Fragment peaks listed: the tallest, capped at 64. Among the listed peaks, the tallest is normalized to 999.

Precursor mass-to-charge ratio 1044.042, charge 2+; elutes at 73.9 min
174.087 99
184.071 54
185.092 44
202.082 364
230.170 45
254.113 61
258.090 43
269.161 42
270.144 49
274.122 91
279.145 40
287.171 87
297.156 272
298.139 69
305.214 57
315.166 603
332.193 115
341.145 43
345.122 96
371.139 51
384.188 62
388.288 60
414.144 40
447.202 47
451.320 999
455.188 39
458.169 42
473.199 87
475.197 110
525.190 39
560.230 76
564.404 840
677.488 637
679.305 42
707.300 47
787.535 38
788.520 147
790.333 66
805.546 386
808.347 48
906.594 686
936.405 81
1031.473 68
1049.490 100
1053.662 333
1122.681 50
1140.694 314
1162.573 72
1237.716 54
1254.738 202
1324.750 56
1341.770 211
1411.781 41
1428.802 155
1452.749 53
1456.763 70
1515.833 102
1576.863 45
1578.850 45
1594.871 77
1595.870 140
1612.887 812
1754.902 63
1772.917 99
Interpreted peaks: 451.320 = y1+, 564.404 = y2+, 677.488 = y3+, 805.546 = y4+, 906.594 = y5+, 1053.662 = y6+, 1140.694 = y7+, 1254.738 = y8+, 1341.770 = y9+, 1428.802 = y10+, 1515.833 = y11+, 1612.887 = y12+, 1772.917 = y13+, 202.082 = b2+, 315.166 = b3+, 475.197 = b4+, 787.535 = y4-H2O+, 788.520 = y4-NH3+, 1122.681 = y7-H2O+, 1237.716 = y8-NH3+, 1324.750 = y9-NH3+, 1411.781 = y10-NH3+, 1594.871 = y12-H2O+, 1595.870 = y12-NH3+, 1754.902 = y13-H2O+, 184.071 = b2-H2O+, 297.156 = b3-H2O+, 298.139 = b3-NH3+, 458.169 = b4-NH3+, 174.087 = a2+, 287.171 = a3+, 447.202 = a4+, 185.092 = internal PS, 258.090 = internal C[+57.0215]P, 274.122 = internal LC[+57.0215], 345.122 = internal C[+57.0215]PS, 473.199 = internal PSSSN, 560.230 = internal PSSSNS, 305.214 = whole tag
Top hit: NSLC[+57.0215]PSSSNSFTQLLK[+304.2071]
P(correct): 99%
Modified residues: carbamidomethylation on C4 and a TMTpro tag on K16
Molecular formula: C83[13C]7H148N22[15N]2O30S
Theoretical neutral mass: 2086.0689 Da
Bond coverage: 14 of 15
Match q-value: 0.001
Order taken from the database: N1-S2

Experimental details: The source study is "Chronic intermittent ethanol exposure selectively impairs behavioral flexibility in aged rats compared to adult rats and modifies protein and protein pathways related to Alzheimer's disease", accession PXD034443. Derived from Rattus norvegicus. Recorded for this sample: material: hippocampus; time: aged (70 weeks old at start); tmt mix: ethanol gavage and water gavage rats; fraction: 17. Enzymatic digestion was performed using trypsin. Which instrument? Q Exactive HF.